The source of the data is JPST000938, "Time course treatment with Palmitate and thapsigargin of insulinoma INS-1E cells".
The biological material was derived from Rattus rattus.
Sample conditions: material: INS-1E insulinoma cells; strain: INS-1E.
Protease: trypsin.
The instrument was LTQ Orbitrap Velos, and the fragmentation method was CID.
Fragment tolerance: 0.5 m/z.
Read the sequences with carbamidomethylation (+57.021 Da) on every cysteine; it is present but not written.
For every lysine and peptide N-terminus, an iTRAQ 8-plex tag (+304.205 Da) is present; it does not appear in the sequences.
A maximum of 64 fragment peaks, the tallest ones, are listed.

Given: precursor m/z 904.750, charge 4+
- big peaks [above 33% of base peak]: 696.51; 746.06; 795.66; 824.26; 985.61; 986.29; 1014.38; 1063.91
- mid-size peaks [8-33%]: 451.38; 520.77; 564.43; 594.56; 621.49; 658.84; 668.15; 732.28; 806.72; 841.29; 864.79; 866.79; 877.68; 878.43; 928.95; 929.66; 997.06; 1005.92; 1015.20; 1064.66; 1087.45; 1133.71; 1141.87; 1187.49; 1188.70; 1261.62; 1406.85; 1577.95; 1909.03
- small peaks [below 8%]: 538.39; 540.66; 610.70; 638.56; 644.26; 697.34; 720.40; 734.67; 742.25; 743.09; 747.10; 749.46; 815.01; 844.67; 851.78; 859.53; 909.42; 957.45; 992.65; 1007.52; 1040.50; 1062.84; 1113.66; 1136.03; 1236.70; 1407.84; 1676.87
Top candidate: TQDVEYM[Oxidation]FGVVGIPVTEIALAAQELGIK
Probability correct: 0.99
Next best: none in contention
Modified residues: oxidation on M7; Elemental formula: C150[13C]14H267N37[15N]2O49S; Calculated mass: 3614.9731 Da; Bond coverage: 14 of 27; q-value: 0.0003; Protein: 2-hydroxyacyl-CoA lyase 1 (Hacl1, Q8CHM7); Protein positions: 29-56; Measured neutral mass: 3614.971 Da
Peaks accounted for:
m/z 451.38: y1
m/z 564.43: y2
m/z 621.49: y3
m/z 734.67: y4
m/z 1062.84: y7
m/z 1133.71: y8
m/z 985.61: y16²⁺
m/z 1014.38: y17²⁺
m/z 1063.91: y18²⁺
m/z 1113.66: y19²⁺
m/z 1141.87: y20²⁺
m/z 877.68: b5
m/z 1040.50: b6
m/z 520.77: b6²⁺
m/z 1187.49: b7
m/z 594.56: b7²⁺
m/z 668.15: b8²⁺
m/z 696.51: b9²⁺
m/z 746.06: b10²⁺
m/z 795.66: b11²⁺
m/z 824.26: b12²⁺
m/z 859.53: b5-H2O
m/z 720.40: a4
m/z 928.95: b14²⁺ or y15²⁺